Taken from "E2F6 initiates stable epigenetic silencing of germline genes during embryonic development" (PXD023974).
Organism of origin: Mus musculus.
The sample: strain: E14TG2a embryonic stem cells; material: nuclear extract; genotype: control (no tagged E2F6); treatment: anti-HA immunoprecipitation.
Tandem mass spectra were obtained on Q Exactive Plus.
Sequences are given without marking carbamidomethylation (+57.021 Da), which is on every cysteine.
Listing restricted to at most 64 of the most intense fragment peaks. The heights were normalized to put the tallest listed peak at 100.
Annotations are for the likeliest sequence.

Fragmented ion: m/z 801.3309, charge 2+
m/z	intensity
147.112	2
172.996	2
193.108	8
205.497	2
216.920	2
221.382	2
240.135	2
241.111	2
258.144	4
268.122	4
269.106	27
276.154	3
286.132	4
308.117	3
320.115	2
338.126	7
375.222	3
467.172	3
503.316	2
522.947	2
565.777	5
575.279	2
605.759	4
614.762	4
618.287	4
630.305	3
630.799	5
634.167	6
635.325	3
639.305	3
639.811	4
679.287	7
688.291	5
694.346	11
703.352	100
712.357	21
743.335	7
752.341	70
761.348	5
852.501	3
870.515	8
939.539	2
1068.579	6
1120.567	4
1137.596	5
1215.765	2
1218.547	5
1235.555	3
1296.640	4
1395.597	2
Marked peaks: {"precursor-H3PO4^2+": 752.341, "b2": 269.106, "y7": 870.515, "b11-H3PO4^2+": 679.287, "b3-H3PO4": 338.126, "b5-H3PO4": 634.167, "y9-H3PO4": 1068.579, "b10-H3PO4^2+": 614.762, "y10-H3PO4^2+": 618.287, "y2-H2O": 258.144, "y3": 375.222, "b4-H3PO4": 467.172, "y7-H2O": 852.501, "y2": 276.154, "y4": 503.316, "a2": 241.111, "y8-H3PO4": 939.539, "y1": 147.112}
Call: HMS[+79.9663]ES[+79.9663]PNRKVEK, probability 0.99
Modified residues: phosphorylation on S3 and phosphorylation on S5; Error: +0.1 ppm; Backbone bonds with an ion: 6 of 11; Organism: Mus musculus; Observed mass: 1600.647 Da; Order not shown by the fragments: H1-M2, S3-S5, P6-R8